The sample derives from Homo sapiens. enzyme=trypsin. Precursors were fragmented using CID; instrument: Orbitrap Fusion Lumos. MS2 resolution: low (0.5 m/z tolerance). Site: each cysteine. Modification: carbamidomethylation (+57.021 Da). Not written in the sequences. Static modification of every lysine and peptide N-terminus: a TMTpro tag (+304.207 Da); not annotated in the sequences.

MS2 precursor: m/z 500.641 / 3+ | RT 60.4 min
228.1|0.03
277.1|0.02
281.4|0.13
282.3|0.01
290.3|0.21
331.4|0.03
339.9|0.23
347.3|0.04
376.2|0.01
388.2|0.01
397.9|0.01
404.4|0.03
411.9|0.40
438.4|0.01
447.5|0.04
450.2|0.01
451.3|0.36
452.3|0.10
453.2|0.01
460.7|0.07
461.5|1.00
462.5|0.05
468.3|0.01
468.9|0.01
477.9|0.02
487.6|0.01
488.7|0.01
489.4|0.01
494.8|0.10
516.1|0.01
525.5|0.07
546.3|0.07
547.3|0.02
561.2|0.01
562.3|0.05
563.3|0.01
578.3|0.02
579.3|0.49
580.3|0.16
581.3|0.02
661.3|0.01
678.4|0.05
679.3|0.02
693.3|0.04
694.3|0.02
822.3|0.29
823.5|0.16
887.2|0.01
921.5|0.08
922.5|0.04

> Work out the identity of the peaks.
461.5 (b5 2+) | 579.3 (y2) | 411.9 (b4 2+) | 451.3 (y1) | 822.3 (b4) | 339.9 (y3 2+) | 290.3 (y2 2+) | 823.5 (b4 M+1) | 580.3 (y2 M+1) | 494.8 (parent-H2O 3+) | 452.3 (y1 M+1) | 921.5 (b5) | 525.5 (b6 2+) | 546.3 (b2) | 562.3 (y2-NH3) | 678.4 (y3) | 922.5 (b5 M+1) | 693.3 (b3) | 404.4 (y4 2+) | 679.3 (y3 M+1) | 547.3 (b2 M+1) | 694.3 (b3 M+1) | 563.3 (y2-NH3 M+1)

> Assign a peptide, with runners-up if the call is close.
LQFEVQK (confident, 98%)